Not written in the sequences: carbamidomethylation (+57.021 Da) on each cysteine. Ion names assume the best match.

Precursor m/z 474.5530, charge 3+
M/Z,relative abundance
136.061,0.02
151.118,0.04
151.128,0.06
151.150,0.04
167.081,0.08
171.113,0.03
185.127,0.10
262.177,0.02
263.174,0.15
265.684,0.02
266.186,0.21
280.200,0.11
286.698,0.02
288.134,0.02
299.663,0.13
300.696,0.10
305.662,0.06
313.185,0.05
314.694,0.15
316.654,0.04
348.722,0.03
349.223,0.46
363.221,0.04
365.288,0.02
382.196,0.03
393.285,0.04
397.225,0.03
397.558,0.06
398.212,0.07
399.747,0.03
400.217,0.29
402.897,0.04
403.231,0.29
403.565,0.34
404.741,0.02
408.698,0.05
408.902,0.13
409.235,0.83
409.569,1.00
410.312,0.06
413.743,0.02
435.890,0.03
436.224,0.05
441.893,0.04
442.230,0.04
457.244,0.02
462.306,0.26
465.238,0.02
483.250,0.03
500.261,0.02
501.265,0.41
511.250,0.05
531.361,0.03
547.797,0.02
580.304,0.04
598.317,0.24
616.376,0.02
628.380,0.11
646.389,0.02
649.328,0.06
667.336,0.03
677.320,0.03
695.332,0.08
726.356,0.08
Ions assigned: y1 185.127, y2 313.185, y3 400.217, y4 501.265, y5 598.317, y5(2+) 299.663, b2 280.200, b3 393.285, y4-18 483.250, y5-18 580.304, y6-98 667.336, b2-17 263.174, b4-98 462.306, b6-98 726.356, a3 365.288, precursor-98(3+) 441.893, precursor-98(3+) iso1 442.230
Shortlist: {"LR(+10.01)LS(+79.97)PS(+79.97)PTSQR(+10.01)": 0.99}
Formula: C40[13C]12H94N10[15N]8O23P2
Theoretical neutral mass: 1420.6380 Da
Precursor mass error: -0.6 ppm
Intensity explained: 29%
Neutral mass: 1420.637 Da
Order not fixed by the main ion series: L1-R2, S4-S6

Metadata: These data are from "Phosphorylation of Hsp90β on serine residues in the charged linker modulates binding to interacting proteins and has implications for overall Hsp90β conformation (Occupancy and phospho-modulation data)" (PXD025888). Sample from Homo sapiens. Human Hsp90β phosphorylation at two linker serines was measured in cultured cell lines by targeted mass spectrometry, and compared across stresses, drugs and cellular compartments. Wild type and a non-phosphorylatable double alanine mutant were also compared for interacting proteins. The mass spectrometer was Orbitrap Fusion.